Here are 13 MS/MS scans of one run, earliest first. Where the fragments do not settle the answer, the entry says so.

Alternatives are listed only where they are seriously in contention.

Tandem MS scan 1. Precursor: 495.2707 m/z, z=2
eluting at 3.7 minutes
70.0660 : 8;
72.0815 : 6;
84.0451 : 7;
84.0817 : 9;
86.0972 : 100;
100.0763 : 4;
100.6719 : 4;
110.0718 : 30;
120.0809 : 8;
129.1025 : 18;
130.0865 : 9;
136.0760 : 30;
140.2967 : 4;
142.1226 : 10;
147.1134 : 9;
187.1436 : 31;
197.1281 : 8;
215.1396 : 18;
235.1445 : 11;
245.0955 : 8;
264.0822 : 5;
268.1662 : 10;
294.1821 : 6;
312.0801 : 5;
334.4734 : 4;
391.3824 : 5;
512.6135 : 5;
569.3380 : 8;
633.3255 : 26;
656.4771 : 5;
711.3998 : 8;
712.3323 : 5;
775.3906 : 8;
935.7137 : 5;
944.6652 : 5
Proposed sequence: ITAAPM(+15.99)IEK [high]
Modifications: oxidation on M6; Bond coverage: 3 of 8
Identified fragments: y1 = 147.1134 | y5 = 633.3255 | y7 = 775.3906 | b2 = 215.1396 | y1-18 = 129.1025 | y1-17 = 130.0865 | y7-64 = 711.3998 | b2-18 = 197.1281 | b3-18 = 268.1662 | a2 = 187.1436 | PM(+15.99) internal = 245.0955 | immonium P = 70.0660 | immonium E-18 = 84.0451 | immonium K-17 = 84.0817 | immonium L/I = 86.0972

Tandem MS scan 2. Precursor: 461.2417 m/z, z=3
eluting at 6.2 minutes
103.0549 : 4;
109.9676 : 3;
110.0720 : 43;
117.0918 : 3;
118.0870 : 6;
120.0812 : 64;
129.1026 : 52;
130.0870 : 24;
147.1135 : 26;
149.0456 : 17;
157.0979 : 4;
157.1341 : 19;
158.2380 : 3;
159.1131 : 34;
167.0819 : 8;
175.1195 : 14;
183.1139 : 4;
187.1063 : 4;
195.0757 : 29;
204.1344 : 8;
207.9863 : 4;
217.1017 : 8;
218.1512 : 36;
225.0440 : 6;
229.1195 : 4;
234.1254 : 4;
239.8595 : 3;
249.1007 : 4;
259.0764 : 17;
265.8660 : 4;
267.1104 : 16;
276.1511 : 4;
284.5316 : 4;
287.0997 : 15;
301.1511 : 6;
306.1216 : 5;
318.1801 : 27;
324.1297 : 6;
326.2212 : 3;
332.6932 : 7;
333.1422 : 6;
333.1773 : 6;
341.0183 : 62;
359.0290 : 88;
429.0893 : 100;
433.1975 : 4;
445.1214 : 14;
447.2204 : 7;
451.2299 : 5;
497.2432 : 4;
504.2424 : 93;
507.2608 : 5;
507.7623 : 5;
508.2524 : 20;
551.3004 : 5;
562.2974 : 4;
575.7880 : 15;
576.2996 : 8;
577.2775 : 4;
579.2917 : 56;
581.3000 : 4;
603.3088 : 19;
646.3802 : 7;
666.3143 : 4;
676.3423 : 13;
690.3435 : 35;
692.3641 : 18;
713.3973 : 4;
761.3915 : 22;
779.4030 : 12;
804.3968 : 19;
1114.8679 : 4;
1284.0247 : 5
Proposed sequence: ALEHGAISVGNDAK [very high]
Modifications: none; Bond coverage: 10 of 13
Identified fragments: y1 = 147.1135 | y2 = 218.1512 | y3 = 333.1773 | y4 = 447.2204 | y5 = 504.2424 | y6 = 603.3088 | y7 = 690.3435 | b4 = 451.2299 | b5 = 508.2524 | b6 = 579.2917 | b7 = 692.3641 | b8 = 779.4030 | y1-18 = 129.1026 | y1-17 = 130.0870 | b8-18 = 761.3915 | a2 = 157.1341 | GND internal = 287.0997 | EHG-18 internal = 306.1216 | EHG internal = 324.1297 | immonium H = 110.0720

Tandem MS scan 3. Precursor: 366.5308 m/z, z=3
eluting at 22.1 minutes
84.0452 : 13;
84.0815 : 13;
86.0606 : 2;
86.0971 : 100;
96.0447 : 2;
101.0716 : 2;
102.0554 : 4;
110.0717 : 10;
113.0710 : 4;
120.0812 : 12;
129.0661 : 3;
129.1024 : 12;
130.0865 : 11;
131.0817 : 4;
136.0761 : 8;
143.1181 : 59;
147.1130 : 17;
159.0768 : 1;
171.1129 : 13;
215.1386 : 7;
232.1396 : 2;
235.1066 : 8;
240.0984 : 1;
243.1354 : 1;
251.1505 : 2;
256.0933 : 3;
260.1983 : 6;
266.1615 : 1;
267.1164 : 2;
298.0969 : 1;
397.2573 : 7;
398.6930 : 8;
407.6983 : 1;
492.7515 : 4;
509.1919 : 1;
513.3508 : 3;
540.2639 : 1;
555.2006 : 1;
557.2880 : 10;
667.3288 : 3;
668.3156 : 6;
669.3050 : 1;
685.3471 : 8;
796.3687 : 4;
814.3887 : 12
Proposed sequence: LGLEQC(+57.02)HLK [very high]
Modifications: carbamidomethylation on C6; Bond coverage: 8 of 8
Identified fragments: y1 = 147.1130 | y2 = 260.1983 | y3 = 397.2573 | y4 = 557.2880 | y5 = 685.3471 | y6 = 814.3887 | y6^2+ = 407.6983 | y8^2+ = 492.7515 | b2 = 171.1129 | y1-18 = 129.1024 | y1-17 = 130.0865 | y4-17 = 540.2639 | y5-17 = 668.3156 | y6-18^2+ = 398.6930 | a2 = 143.1181 | LE-28 internal = 215.1386 | LE internal = 243.1354 | HL internal = 251.1505 | C(+57.02)H internal = 298.0969 | EQC(+57.02)H internal = 555.2006 | immonium E-18 = 84.0452 | immonium K-17 = 84.0815 | immonium L/I = 86.0971 | immonium Q = 101.0716 | immonium E = 102.0554 | immonium H = 110.0717

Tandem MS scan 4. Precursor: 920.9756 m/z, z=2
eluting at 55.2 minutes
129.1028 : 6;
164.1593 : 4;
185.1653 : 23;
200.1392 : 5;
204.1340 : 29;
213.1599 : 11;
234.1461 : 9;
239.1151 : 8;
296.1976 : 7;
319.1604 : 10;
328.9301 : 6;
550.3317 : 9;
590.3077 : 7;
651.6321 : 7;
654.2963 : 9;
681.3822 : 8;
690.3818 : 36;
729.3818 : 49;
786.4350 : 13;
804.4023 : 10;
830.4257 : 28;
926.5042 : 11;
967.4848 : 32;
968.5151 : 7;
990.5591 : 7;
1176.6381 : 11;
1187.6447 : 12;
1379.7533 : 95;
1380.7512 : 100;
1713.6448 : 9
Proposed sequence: NIAM(+15.99)HAAAMKPQVLDSK [low]
Identified fragments: y2 = 234.1461 | y7 = 786.4350 | y11 = 1187.6447 | b6 = 654.2963 | b15^2+ = 804.4023 | y1-18 = 129.1028 | b6-64 = 590.3077 | a2 = 200.1392

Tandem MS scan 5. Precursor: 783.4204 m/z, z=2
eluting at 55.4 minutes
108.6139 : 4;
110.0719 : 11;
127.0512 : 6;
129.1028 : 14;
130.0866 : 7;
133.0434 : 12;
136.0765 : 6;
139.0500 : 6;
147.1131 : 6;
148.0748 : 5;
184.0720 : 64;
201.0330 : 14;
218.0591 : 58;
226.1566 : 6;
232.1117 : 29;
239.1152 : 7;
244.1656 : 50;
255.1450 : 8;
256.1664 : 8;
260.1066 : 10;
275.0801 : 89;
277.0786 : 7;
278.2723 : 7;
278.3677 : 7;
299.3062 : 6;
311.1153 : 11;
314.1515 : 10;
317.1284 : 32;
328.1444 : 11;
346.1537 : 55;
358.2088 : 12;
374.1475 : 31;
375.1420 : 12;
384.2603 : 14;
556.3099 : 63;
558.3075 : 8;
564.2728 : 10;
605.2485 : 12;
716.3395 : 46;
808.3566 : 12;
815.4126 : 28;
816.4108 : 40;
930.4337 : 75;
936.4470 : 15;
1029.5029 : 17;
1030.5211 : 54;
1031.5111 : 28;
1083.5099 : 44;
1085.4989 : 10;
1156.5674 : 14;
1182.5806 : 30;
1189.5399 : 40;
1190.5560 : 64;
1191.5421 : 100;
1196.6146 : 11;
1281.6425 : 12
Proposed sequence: KGVVVFKEDEYPR [high]
Modifications: none; Bond coverage: 6 of 12
Identified fragments: y4 = 564.2728 | y6 = 808.3566 | y7 = 936.4470 | y8 = 1083.5099 | y9 = 1182.5806 | y10 = 1281.6425 | b4 = 384.2603 | y2-17 = 255.1450 | immonium Y = 136.0765
Likely interfering peptide: GC(+57.02)GVC(+57.02)VDVC(+57.02)PTNPK (2+, m/z 781.84): y1 = 147.1131 | b2 = 218.0591 | y2 = 244.1656 | b3 = 275.0801 | y3 = 358.2088 | b4 = 374.1475 | y5 = 556.3099 | y6 = 716.3395 | y7 = 815.4126 | y8 = 930.4337 | y9 = 1029.5029 | y10 = 1189.5399

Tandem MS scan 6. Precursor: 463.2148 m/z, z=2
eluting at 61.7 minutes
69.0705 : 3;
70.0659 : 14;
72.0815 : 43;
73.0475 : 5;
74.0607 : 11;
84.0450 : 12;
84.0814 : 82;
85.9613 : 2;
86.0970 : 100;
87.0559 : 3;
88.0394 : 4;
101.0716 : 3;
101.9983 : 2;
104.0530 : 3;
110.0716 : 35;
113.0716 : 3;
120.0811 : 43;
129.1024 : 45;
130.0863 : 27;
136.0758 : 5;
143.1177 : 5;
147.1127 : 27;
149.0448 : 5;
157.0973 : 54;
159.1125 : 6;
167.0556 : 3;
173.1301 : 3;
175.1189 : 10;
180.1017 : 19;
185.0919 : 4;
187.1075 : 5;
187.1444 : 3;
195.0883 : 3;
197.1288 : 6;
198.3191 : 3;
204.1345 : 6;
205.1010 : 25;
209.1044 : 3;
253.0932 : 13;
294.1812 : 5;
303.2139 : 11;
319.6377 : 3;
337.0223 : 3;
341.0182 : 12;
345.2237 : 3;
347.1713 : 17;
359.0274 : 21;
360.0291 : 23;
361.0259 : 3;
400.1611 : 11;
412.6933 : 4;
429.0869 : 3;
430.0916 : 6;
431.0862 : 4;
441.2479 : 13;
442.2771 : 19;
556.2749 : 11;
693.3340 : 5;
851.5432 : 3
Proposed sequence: TMHDFFK [very high]
Modifications: none; Bond coverage: 6 of 6
Identified fragments: y1 = 147.1127 | y2 = 294.1812 | y3 = 441.2479 | y4 = 556.2749 | y5 = 693.3340 | y5^2+ = 347.1713 | y6^2+ = 412.6933 | y1-18 = 129.1024 | y1-17 = 130.0863 | a1 = 74.0607 | a2 = 205.1010 | HDF internal = 400.1611 | immonium K-17 = 84.0814 | immonium D = 88.0394 | immonium M = 104.0530 | immonium H = 110.0716 | immonium F = 120.0811

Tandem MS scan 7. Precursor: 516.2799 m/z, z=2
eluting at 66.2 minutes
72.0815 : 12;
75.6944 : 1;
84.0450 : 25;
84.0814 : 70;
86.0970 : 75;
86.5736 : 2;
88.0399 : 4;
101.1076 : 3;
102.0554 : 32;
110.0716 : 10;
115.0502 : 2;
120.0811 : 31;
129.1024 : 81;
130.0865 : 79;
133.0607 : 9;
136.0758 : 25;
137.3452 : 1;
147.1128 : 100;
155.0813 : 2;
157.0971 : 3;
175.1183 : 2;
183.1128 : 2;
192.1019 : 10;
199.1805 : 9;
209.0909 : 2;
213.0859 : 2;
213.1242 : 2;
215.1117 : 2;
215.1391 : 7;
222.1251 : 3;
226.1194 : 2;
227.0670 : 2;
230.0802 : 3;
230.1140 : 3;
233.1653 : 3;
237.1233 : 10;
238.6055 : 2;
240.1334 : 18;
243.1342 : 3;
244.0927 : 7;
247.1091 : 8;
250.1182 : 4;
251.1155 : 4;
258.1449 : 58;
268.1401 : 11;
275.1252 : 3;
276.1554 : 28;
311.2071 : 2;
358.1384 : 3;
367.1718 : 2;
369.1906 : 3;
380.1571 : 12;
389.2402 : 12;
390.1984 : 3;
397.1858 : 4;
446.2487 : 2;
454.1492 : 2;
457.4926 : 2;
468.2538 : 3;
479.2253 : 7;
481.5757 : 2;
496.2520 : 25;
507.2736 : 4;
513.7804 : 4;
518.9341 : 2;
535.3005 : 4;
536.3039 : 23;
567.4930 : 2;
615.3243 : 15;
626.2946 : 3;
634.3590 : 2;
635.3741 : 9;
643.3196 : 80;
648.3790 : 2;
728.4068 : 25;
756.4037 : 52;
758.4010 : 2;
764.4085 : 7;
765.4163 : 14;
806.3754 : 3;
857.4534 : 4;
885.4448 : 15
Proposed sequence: (-17.03)-QREVFLEK [very high]
Modifications: cyclisation to pyroglutamate on the N-terminus; Bond coverage: 6 of 7
Identified fragments: y1 = 147.1128 | y2 = 276.1554 | y3 = 389.2402 | y4 = 536.3039 | y5 = 635.3741 | b2 = 268.1401 | b3 = 397.1858 | b4 = 496.2520 | b5 = 643.3196 | b6 = 756.4037 | b7 = 885.4448 | y1-18 = 129.1024 | y1-17 = 130.0865 | y2-18 = 258.1449 | b2-17 = 251.1155 | b3-17 = 380.1571 | b4-17 = 479.2253 | b5-17 = 626.2946 | a1 = 84.0450 | a3 = 369.1906 | a4 = 468.2538 | a5 = 615.3243 | a6 = 728.4068 | a7 = 857.4534 | p-18^2+ = 507.2736 | LE-28 internal = 215.1391 | LE internal = 243.1342 | immonium V = 72.0815 | immonium K-17 = 84.0814 | immonium L/I = 86.0970 | immonium K = 101.1076 | immonium E = 102.0554 | immonium F = 120.0811

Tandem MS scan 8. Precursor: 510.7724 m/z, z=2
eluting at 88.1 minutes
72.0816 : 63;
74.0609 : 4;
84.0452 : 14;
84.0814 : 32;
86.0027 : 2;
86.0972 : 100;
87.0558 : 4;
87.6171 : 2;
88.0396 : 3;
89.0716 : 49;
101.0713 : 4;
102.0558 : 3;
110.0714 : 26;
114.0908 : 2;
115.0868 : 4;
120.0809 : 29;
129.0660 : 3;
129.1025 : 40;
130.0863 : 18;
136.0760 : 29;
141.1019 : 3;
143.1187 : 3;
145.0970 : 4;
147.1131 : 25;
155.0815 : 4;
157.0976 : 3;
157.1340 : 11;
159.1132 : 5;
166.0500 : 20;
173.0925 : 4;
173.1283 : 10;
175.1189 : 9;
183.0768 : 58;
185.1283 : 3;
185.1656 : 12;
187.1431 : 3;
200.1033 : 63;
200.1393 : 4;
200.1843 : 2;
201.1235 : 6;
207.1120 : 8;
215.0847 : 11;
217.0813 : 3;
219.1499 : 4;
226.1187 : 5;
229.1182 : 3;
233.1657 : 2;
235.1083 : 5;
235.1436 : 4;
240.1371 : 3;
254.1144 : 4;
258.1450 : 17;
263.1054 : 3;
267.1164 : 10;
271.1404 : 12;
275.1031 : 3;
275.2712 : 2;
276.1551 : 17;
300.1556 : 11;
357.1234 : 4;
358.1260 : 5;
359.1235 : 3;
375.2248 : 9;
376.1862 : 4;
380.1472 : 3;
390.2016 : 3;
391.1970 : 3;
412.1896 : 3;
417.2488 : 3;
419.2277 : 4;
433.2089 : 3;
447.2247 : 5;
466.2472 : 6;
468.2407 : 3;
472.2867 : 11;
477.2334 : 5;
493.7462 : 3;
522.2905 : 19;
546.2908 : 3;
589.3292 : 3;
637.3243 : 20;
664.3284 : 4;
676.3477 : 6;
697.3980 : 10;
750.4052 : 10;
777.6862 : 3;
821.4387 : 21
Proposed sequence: AQALDFVEK [very high]
Modifications: none; Bond coverage: 7 of 8
Identified fragments: y1 = 147.1131 | y2 = 276.1551 | y3 = 375.2248 | y4 = 522.2905 | y5 = 637.3243 | y6 = 750.4052 | y7 = 821.4387 | b2 = 200.1033 | b3 = 271.1404 | y1-18 = 129.1025 | y1-17 = 130.0863 | y2-18 = 258.1450 | y8-18^2+ = 466.2472 | b2-17 = 183.0768 | b3-17 = 254.1144 | AL-28 internal = 157.1340 | AL internal = 185.1283 | LD-28 internal = 201.1235 | LD internal = 229.1182 | DF-28 internal = 235.1083 | DF internal = 263.1054 | ALD internal = 300.1556 | LDF internal = 376.1862 | ALDF internal = 447.2247 | immonium V = 72.0816 | immonium E-18 = 84.0452 | immonium K-17 = 84.0814 | immonium L/I = 86.0972 | immonium D = 88.0396 | immonium Q = 101.0713 | immonium E = 102.0558 | immonium F = 120.0809

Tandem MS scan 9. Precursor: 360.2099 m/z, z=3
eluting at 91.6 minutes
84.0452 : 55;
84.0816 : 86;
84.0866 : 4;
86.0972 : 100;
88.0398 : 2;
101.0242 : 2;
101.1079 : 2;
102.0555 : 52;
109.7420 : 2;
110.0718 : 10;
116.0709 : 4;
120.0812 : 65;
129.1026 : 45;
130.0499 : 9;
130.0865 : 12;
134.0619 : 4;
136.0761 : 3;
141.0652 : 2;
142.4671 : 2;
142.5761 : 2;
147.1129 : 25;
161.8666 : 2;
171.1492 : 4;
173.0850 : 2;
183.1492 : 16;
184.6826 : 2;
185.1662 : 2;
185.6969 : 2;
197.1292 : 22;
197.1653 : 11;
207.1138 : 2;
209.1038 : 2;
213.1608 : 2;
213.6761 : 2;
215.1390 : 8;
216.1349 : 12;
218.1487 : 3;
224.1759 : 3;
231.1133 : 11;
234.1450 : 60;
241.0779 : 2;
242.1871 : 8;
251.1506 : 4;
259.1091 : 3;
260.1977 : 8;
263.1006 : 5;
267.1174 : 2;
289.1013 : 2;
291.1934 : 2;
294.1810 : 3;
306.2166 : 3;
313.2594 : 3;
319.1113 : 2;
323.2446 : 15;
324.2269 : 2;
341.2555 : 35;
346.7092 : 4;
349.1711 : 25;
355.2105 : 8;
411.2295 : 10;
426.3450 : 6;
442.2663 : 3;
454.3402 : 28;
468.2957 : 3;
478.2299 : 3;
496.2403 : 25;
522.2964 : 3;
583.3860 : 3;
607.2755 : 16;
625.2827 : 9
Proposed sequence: KLVIEFDSK [very high]
Modifications: none; Bond coverage: 7 of 8
Identified fragments: y1 = 147.1129 | y2 = 234.1450 | y3 = 349.1711 | y4 = 496.2403 | y5 = 625.2827 | b2 = 242.1871 | b3 = 341.2555 | b4 = 454.3402 | b5 = 583.3860 | y1-18 = 129.1026 | y1-17 = 130.0865 | y2-18 = 216.1349 | y4-18 = 478.2299 | y5-18 = 607.2755 | b2-18 = 224.1759 | b3-18 = 323.2446 | b3-17 = 324.2269 | a1 = 101.1079 | a3 = 313.2594 | a4 = 426.3450 | LV-28 internal = 185.1662 | LV internal = 213.1608 | FD internal = 263.1006 | immonium E-18 = 84.0452 | immonium K-17 = 84.0816 | immonium L/I = 86.0972 | immonium D = 88.0398 | immonium E = 102.0555 | immonium F = 120.0812

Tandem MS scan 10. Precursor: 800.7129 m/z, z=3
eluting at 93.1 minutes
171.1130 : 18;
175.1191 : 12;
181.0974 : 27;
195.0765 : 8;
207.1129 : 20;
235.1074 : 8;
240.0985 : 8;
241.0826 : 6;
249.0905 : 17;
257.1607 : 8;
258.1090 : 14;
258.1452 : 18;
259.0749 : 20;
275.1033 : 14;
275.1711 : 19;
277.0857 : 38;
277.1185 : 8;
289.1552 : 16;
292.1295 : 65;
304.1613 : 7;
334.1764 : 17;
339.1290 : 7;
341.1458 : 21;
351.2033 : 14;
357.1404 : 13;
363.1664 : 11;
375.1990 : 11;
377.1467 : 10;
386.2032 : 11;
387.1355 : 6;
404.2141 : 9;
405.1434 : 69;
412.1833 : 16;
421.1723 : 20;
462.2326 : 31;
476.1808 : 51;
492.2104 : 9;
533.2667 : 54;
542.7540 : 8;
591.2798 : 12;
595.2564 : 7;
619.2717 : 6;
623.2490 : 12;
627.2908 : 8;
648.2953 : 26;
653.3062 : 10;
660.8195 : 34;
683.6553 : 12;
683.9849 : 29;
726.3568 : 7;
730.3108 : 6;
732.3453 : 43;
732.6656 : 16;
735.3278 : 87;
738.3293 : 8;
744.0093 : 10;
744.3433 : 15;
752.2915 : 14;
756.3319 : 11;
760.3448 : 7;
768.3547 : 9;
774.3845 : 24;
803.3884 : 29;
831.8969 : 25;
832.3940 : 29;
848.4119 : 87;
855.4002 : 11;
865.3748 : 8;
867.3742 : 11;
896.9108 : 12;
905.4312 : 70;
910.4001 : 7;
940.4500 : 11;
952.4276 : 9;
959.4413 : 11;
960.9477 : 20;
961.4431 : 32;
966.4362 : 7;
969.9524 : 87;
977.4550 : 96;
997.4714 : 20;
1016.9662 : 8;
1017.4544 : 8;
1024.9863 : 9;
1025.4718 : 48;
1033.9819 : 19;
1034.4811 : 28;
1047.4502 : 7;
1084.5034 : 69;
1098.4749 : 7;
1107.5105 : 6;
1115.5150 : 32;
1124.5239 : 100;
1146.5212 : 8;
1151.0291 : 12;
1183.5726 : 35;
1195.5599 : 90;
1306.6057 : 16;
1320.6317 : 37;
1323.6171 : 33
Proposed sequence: VAYQEFDNIHVSGHAAQEEQK [very high]
Modifications: none; Bond coverage: 15 of 20
Identified fragments: y2 = 275.1711 | y3 = 404.2141 | y7 = 803.3884 | y8 = 940.4500 | y9 = 997.4714 | y10 = 1084.5034 | y10^2+ = 542.7540 | y11 = 1183.5726 | y12 = 1320.6317 | y12^2+ = 660.8195 | y14^2+ = 774.3845 | y15^2+ = 831.8969 | y16^2+ = 905.4312 | y17^2+ = 969.9524 | y18^2+ = 1033.9819 | y19^2+ = 1115.5150 | y19^3+ = 744.0093 | y20^2+ = 1151.0291 | b2 = 171.1130 | b3 = 334.1764 | b4 = 462.2326 | b5 = 591.2798 | y2-18 = 257.1607 | y2-17 = 258.1452 | y3-18 = 386.2032 | y16-17^2+ = 896.9108 | y17-18^2+ = 960.9477 | y17-17^2+ = 961.4431 | y18-17^2+ = 1025.4718 | AYQ internal = 363.1664 | FDN internal = 377.1467 | YQE internal = 421.1723 | AYQE internal = 492.2104 | y19^3+ isotope = 744.3433 | y15^2+ isotope = 832.3940 | y18^2+ isotope = 1034.4811
Likely interfering peptide: M(+15.99)EQAFELSDASAER (2+, m/z 800.35): y1 = 175.1191 | b2 = 277.0857 | y2 = 304.1613 | y3 = 375.1990 | b3 = 405.1434 | b4 = 476.1808 | y5 = 533.2667 | b5 = 623.2490 | y6 = 648.2953 | y7 = 735.3278 | b6 = 752.2915 | y8 = 848.4119 | b7 = 865.3748 | y9 = 977.4550 | y10 = 1124.5239 | y11 = 1195.5599 | y12 = 1323.6171

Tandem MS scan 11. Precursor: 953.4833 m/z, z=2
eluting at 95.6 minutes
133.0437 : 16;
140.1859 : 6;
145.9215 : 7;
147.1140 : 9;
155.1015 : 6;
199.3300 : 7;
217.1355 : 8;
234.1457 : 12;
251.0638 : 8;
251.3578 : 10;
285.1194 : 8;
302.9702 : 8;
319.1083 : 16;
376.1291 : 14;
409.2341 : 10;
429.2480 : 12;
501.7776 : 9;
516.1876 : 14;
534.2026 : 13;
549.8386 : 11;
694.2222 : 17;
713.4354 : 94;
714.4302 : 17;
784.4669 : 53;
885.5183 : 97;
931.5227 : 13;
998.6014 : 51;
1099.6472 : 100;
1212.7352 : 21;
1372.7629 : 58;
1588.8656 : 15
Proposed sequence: SAC(+57.02)SQC(+57.02)ITITAPLRAEK [very high]
Modifications: carbamidomethylation on C3 and carbamidomethylation on C6; Bond coverage: 9 of 16
Identified fragments: y1 = 147.1140 | y6 = 713.4354 | y7 = 784.4669 | y8 = 885.5183 | y9 = 998.6014 | y10 = 1099.6472 | y11 = 1212.7352 | y12 = 1372.7629 | b3 = 319.1083 | b5 = 534.2026 | b6 = 694.2222 | b5-18 = 516.1876 | C(+57.02)SQ internal = 376.1291 | immonium C(cam) = 133.0437

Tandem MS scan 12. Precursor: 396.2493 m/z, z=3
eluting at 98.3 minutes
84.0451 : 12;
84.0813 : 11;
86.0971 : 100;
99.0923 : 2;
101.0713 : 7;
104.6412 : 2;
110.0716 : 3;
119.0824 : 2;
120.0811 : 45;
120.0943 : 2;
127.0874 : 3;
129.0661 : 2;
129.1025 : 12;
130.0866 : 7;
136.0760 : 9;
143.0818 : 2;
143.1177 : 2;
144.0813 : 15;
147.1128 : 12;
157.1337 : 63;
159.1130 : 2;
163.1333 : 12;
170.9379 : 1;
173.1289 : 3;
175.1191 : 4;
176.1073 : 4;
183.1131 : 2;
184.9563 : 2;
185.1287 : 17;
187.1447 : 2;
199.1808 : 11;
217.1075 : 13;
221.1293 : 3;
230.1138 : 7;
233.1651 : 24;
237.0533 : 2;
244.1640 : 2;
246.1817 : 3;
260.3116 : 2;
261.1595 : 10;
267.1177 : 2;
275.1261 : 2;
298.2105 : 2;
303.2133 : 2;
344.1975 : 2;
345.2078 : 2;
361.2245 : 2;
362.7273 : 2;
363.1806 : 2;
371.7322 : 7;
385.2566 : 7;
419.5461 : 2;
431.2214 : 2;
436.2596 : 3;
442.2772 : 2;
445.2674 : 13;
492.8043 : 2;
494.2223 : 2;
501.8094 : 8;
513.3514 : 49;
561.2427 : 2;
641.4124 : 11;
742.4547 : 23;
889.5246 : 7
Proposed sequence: ALLFTQPIRK [very high]
Modifications: none; Bond coverage: 7 of 9
Identified fragments: y1 = 147.1128 | y2 = 303.2133 | y4 = 513.3514 | y5 = 641.4124 | y6 = 742.4547 | y6^2+ = 371.7322 | y7 = 889.5246 | y7^2+ = 445.2674 | y8^2+ = 501.8094 | b2 = 185.1287 | b3 = 298.2105 | y1-18 = 129.1025 | y1-17 = 130.0866 | y6-18^2+ = 362.7273 | y7-18^2+ = 436.2596 | y8-18^2+ = 492.8043 | a2 = 157.1337 | TQ internal = 230.1138 | LF-28 internal = 233.1651 | LF internal = 261.1595 | immonium Q-17 = 84.0451 | immonium K-17 = 84.0813 | immonium L/I = 86.0971 | immonium Q = 101.0713 | immonium F = 120.0811

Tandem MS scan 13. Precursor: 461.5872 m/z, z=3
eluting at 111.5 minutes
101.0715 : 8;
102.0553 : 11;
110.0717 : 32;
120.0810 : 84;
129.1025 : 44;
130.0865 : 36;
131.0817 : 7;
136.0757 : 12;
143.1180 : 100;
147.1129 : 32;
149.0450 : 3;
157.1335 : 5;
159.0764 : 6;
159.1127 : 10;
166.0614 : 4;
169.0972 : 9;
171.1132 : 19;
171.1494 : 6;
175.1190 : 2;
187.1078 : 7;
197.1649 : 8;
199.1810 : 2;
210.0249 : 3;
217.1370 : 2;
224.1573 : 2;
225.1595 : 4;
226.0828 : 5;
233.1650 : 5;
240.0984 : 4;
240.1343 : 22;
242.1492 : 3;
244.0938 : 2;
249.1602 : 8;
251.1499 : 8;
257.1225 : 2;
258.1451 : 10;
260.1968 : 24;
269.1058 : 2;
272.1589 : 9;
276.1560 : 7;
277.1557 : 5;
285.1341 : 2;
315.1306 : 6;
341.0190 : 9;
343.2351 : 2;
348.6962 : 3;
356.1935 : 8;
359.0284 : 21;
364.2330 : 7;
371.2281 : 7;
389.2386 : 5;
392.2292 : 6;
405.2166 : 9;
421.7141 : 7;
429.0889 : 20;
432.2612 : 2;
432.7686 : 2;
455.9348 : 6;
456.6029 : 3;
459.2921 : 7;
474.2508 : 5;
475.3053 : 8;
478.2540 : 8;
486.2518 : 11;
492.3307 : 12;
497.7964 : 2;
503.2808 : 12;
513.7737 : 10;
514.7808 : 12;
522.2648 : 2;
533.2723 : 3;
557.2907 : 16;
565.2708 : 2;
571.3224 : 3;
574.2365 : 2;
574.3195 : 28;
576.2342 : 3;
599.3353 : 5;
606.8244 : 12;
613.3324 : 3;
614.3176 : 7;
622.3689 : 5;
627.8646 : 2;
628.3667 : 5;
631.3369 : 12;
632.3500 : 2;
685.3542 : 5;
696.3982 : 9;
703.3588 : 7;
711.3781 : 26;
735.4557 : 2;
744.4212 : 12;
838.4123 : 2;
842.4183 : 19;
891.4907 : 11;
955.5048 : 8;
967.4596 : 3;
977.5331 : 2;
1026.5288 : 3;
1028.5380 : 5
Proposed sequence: AVVSALMHANLEK [very high]
Modifications: none; Bond coverage: 11 of 12
Identified fragments: y1 = 147.1129 | y2 = 276.1560 | y3 = 389.2386 | y4 = 503.2808 | y5 = 574.3195 | y6 = 711.3781 | y6^2+ = 356.1935 | y7 = 842.4183 | y7^2+ = 421.7141 | y8 = 955.5048 | y8^2+ = 478.2540 | y9 = 1026.5288 | y9^2+ = 513.7737 | y10^2+ = 557.2907 | y11^2+ = 606.8244 | b2 = 171.1132 | b8^2+ = 405.2166 | y1-18 = 129.1025 | y1-17 = 130.0865 | y2-18 = 258.1451 | y3-18 = 371.2281 | y4-17 = 486.2518 | a2 = 143.1180 | SA-28 internal = 131.0817 | SA internal = 159.0764 | VS-28 internal = 159.1127 | VS-18 internal = 169.0972 | VS internal = 187.1078 | MH internal = 269.1058 | SAL internal = 272.1589 | immonium E = 102.0553 | immonium H = 110.0717
Likely interfering peptide: KLIHFLQNELK (3+, m/z 461.61): y2 = 260.1968 | b4 = 492.3307 | y5 = 631.3369 | y6 = 744.4212 | y7 = 891.4907

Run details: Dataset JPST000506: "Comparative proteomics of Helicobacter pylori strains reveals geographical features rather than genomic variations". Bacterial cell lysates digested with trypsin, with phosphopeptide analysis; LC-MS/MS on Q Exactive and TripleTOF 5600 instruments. Experimental condition: organism: Helicobacter pylori. The digestion used trypsin.